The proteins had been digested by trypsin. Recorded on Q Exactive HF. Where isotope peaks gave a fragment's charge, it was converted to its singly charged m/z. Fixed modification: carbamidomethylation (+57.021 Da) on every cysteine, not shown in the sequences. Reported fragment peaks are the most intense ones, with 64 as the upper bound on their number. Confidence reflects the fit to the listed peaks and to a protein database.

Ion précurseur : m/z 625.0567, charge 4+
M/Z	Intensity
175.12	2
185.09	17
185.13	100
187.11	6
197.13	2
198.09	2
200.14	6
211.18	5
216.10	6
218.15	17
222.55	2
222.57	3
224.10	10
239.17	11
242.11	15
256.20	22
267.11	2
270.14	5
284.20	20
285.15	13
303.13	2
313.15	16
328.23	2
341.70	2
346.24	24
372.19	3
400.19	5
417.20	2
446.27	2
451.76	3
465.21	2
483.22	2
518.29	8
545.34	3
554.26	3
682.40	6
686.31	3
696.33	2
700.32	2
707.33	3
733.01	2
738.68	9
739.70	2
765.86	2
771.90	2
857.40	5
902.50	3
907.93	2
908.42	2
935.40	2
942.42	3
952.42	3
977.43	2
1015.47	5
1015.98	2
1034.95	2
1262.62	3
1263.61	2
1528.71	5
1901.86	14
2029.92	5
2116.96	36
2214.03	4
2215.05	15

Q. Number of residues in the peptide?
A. The peptide is 24 residues long.

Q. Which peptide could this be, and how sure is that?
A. AIVPSGASTGQHEACELRDGDKAK (secure, 99%)

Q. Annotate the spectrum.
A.
- internal PS, 185.09
- b2+, 185.13
- internal VP, 197.13
- internal SGA-H2O, 198.09
- y2-H2O+, 200.14
- internal SGA, 216.10
- y2+, 218.15
- internal PSG-H2O, 224.10
- internal PSG, 242.11
- a3+, 256.20
- internal HE, 267.11
- b3+, 284.20
- internal SGAS, 303.13
- internal PSGA, 313.15
- y3-H2O+, 328.23
- y3+, 346.24
- internal GDKA, 372.19
- y8++, 451.76
- y5+, 518.29
- y21++++, 554.26
- y12++, 696.33
- y21+++, 738.68
- y15++, 857.40
- y8+, 902.50
- y16++, 907.93
- y19++, 1015.47
- y11+, 1262.62
- y13+, 1528.71
- y17+, 1901.86
- y19+, 2029.92
- y20+, 2116.96
- y21+, 2214.03